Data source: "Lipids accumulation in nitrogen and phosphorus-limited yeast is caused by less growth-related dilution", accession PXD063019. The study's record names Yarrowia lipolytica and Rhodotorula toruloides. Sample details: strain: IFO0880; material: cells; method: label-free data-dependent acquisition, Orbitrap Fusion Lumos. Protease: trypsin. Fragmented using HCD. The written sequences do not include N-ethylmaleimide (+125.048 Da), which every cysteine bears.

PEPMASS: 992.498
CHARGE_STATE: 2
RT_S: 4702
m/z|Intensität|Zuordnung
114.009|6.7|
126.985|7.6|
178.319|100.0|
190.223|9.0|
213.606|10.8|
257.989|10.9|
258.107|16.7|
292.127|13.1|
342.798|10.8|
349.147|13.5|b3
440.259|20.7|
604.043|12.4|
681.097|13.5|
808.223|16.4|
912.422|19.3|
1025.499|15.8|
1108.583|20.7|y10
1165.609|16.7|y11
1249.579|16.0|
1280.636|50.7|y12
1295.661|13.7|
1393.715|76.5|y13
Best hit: GYQELIDGPLATYESLSK (0.90)
Elemental formula: C89H138N20O31; Backbone bonds with an ion: 5 of 17; Residues whose order the peaks leave open: G1-Q3, E4-L5, P9-K18